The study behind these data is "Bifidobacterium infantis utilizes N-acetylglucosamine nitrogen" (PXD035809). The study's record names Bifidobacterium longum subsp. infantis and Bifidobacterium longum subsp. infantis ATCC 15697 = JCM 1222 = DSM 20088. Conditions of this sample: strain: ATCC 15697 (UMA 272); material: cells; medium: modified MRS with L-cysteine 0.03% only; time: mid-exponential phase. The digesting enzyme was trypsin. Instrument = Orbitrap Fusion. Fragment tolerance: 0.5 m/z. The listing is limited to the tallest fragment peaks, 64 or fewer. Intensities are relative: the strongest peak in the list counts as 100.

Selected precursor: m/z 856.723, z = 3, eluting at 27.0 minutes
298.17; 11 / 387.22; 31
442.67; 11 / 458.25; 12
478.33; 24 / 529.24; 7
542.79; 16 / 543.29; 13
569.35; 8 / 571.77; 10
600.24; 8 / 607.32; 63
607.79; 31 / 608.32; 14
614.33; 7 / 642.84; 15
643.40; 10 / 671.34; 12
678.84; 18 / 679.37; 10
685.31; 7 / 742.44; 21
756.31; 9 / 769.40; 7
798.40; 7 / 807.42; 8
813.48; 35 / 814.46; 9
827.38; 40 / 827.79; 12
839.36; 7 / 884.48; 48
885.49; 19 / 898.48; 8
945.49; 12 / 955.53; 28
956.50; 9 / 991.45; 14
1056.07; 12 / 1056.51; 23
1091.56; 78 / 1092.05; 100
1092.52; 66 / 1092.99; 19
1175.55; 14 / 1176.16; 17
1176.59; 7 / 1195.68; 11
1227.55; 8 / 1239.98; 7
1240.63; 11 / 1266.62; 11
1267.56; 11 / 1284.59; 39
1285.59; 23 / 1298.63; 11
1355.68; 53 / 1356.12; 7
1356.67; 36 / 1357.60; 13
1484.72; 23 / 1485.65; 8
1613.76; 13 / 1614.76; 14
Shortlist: {"AKAEAEAAAAAEEAPAEEAAEEAPAEA": 0.99}
PTMs: none
Chemical formula: C106H166N28O46
Calculated mass: 2567.1511 Da
Explained intensity: 55%
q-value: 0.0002
Species: Bifidobacterium longum
Fragment assignments:
y4+	387.22
b10++	442.67
y5+	458.25
b11++	478.33
b12++	542.79
y6-H2O+	569.35
b6+	600.24
b13++	607.32
b14++	642.84
b7+	671.34
b8+	742.44
y8-H2O+	769.40
y16-H2O++	798.40
y16++	807.42
b9+	813.48
b9+ 13C	814.46
b10+	884.48
b10+ 13C	885.49
b11+	955.53
b11+ 13C	956.50
b21++	991.45
b22++	1056.07
b23++	1091.56
b25++	1175.55
b14-H2O+ or y13-H2O+	1266.62
y13+	1284.59
y13+ 13C	1285.59
y14+	1355.68
y15+	1484.72
y15+ 13C	1485.65
y16+	1613.76
y16+ 13C	1614.76